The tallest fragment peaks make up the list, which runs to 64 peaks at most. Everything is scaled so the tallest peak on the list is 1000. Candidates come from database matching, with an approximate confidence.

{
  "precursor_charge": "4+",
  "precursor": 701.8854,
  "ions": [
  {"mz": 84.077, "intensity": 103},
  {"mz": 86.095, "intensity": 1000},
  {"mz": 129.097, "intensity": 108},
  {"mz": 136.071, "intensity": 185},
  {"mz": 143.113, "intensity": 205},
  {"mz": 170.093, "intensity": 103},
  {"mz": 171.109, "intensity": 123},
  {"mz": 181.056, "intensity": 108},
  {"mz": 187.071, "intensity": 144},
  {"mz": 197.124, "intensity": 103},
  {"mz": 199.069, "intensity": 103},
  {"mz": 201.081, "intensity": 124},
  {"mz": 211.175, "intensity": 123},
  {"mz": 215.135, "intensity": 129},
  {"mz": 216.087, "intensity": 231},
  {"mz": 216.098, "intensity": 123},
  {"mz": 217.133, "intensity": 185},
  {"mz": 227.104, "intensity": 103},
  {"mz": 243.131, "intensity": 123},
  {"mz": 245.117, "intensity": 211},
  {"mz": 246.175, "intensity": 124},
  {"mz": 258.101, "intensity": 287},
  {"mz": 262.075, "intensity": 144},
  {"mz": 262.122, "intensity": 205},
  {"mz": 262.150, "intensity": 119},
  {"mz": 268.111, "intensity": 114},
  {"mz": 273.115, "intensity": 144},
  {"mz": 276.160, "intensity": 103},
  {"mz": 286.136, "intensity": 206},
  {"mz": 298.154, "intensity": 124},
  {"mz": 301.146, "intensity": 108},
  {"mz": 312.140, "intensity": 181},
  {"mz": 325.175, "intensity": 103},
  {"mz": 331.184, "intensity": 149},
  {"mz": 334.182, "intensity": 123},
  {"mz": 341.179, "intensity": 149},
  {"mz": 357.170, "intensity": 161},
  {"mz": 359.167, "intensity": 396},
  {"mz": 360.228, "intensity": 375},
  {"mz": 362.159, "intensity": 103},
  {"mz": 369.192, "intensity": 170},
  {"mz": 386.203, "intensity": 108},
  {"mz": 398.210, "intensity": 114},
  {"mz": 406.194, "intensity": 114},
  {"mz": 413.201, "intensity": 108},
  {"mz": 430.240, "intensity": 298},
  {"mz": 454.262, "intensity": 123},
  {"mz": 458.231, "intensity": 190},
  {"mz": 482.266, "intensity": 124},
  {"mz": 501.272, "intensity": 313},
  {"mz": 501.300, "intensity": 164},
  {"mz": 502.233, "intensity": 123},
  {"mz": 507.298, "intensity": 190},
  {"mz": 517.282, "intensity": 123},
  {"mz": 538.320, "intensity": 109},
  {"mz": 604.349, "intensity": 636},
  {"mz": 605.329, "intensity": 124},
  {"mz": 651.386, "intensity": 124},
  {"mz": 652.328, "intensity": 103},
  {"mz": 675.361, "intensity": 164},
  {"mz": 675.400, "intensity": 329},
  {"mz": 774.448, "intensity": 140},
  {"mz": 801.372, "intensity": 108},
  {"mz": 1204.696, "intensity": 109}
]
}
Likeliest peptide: VGEALEYGIIGINTGIISTEVAPFGGVK [tentative]
Labelled peaks: 86.095 -> immonium L/I | 286.136 -> b(3) | 357.170 -> b(4) | 360.228 -> y(4) | 386.203 -> internal GINT | 507.298 -> y(5) | 604.349 -> y(6) | 774.448 -> y(8) | 801.372 -> b(8)-H2O

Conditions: Species: Klebsiella pneumoniae. The sample: extract: phosphopeptide enrichment. The protease used was trypsin. Instrument | TripleTOF 5600.